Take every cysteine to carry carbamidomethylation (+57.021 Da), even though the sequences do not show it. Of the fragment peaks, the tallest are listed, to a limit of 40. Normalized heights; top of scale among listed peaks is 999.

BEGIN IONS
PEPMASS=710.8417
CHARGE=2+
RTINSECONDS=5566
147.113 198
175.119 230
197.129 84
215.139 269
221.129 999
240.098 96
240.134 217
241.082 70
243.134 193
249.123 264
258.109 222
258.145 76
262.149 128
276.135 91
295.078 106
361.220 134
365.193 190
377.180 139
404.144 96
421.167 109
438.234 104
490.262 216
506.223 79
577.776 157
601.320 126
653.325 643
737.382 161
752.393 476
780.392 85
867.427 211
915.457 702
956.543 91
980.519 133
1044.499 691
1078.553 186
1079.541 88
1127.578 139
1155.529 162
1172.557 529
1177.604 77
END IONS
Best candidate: TFQEYVYEVSR
Estimated probability: 99%
Molecular formula: C65H93N15O21 | Calculated monoisotopic mass: 1419.6670 Da | Precursor mass error: +1.3 ppm | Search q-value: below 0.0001 | Measured neutral mass: 1419.669 Da | Order taken from the database: T1-F2
Interpreted peaks:
| m/z | ion |
|---|---|
| 175.119 | y1 |
| 221.129 | a2 |
| 240.098 | internal QE-H2O |
| 249.123 | b2 |
| 258.109 | internal QE |
| 262.149 | y2 |
| 276.135 | internal FQ |
| 361.220 | y3 |
| 377.180 | b3 |
| 490.262 | y4 |
| 506.223 | b4 |
| 577.776 | y9-H2O(2+) |
| 653.325 | y5 |
| 752.393 | y6 |
| 915.457 | y7 |
| 1044.499 | y8 |
| 1155.529 | y9-NH3 |
| 1172.557 | y9 |

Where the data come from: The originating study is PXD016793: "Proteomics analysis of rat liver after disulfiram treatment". The origin of the sample is Rattus norvegicus. Sample details: strain: Sprague-Dawley; material: liver; treatment: disulfiram; dose: 100 mg/kg body weight; medium: standard diet; time: 12 weeks. Proteolysis was carried out with trypsin. The spectra come from Q Exactive, and fragmentation was by HCD.